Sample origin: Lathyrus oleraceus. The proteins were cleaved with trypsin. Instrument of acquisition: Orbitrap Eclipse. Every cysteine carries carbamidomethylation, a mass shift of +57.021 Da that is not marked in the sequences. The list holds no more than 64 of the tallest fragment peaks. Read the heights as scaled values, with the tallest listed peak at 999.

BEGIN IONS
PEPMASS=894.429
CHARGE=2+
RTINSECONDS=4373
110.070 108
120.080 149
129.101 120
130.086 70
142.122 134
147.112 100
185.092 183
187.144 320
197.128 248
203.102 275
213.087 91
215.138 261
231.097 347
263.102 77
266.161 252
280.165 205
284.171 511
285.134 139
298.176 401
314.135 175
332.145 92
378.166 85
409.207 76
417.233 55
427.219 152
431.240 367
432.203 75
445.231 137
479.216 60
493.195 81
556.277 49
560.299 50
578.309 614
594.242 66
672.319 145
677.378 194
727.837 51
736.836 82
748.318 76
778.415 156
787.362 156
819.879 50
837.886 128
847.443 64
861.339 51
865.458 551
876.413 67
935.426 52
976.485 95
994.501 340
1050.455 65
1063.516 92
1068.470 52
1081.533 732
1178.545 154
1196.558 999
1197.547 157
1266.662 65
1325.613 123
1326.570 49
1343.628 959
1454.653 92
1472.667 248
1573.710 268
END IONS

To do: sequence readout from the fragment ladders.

The precursor, m/z 894.429 with charge state 2+, has neutral mass 1786.843 Da.

The y ladder begins at 19.018 (water plus a proton) and is read from the C-terminus:
y1 147.112: +128.094 = K
y2 284.171: +137.059 = H
y3 431.240: +147.069 = F
y4 578.309: +147.069 = F
y5 677.378: +99.069 = V
y7 865.458: +188.080 = a gap that may be G + M, or S + T (this step gives no order)
y8 994.501: +129.043 = E
y9 1081.533: +87.032 = S
y10 1196.558: +115.025 = D
y11 1343.628: +147.070 = F
y12 1472.667: +129.039 = E
y13 1573.710: +101.043 = T
From: last y ion; to: whole peptide (MH+); difference: 214.14 = a gap that may be L/I + T (this step gives no order)

Series: b; read from: N-terminus; start: a proton (1.007):
b2 215.138: +214.131 = a gap that may be L/I + T (this step gives no order)
b4 445.231: +230.093 = a gap that may be E + T, or M + V (this step gives no order)

What the steps support is <214.131>TEFDSE<188.080>VFFHK; they leave the rest open.

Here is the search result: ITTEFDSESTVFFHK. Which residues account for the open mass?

IT weighs 214.132, for the gap of 214.131.
ST weighs 188.080, for the gap of 188.080.
Calculated mass 1786.841 Da; observed 1786.843 Da.

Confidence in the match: high
Marked peaks:
ion	m/z
y1	147.112
y2	284.171
y3	431.240
y4	578.309
y5	677.378
y7	865.458
y8	994.501
y9	1081.533
y10	1196.558
y11	1343.628
y11²⁺	672.319
y12	1472.667
y12²⁺	736.836
y13	1573.710
y13²⁺	787.362
y14²⁺	837.886
b2	215.138
b4	445.231
y1-H2O	129.101
y1-NH3	130.086
y2-H2O	266.161
y4-H2O	560.299
y7-H2O	847.443
y8-H2O	976.485
y9-H2O	1063.516
y10-H2O	1178.545
y11-H2O	1325.613
y12-H2O	1454.653
y12-H2O²⁺	727.837
b2-H2O	197.128
b3-H2O	298.176
b4-H2O	427.219
a2	187.144
a4	417.233
TT-H2O internal	185.092
TT internal	203.102
TE-H2O internal	213.087
TE internal	231.097
FD internal	263.102
FH internal	285.134
TTE-H2O internal	314.135
TTE internal	332.145
TEF internal	378.166
FFH internal	432.203
TTEF internal	479.216
TEFD internal	493.195
imm. H	110.070
imm. F	120.080